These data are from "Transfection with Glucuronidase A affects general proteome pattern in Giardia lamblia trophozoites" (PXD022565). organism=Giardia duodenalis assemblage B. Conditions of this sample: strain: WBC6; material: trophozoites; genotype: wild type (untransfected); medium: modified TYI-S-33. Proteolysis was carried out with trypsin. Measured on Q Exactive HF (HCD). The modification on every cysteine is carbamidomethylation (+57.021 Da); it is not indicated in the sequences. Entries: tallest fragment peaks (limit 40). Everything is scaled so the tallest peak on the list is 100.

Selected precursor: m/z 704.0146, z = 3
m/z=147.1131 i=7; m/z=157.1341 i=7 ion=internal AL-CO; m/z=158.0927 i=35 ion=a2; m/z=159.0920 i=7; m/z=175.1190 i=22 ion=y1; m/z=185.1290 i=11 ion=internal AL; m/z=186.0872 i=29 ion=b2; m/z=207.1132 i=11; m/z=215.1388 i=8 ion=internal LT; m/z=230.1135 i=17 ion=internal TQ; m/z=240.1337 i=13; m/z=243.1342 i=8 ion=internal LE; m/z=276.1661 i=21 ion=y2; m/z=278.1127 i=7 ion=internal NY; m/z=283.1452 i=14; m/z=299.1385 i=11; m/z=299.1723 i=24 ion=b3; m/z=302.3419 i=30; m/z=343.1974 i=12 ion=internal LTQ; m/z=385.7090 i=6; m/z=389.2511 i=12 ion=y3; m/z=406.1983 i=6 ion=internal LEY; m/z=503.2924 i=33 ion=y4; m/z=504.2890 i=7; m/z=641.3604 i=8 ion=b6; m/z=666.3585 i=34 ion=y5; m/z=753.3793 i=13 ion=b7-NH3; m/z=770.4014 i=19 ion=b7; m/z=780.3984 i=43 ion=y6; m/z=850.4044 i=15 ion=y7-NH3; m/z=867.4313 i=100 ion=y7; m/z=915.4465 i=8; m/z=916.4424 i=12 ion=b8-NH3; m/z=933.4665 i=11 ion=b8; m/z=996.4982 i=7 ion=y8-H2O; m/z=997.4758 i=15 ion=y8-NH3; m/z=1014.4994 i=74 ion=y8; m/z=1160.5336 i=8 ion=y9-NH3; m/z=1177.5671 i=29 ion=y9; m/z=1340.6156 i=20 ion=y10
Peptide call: NALTQLEYYFSNYNITR
ID confidence: very high, 99%
PTMs: none; Elemental formula: C96H140N24O30; Monoisotopic mass: 2109.0167 Da; Precursor mass error: +2.5 ppm; Matched intensity: 85%; Cleavages seen: 13 of 16; Protein: Putative RNA binding protein/ La ribonucleoprotein (QR46_4247, A0A132NNW5); Taxon: Giardia duodenalis; Measured neutral mass: 2109.022 Da; Order not shown by the fragments: N1-A2, T4-L6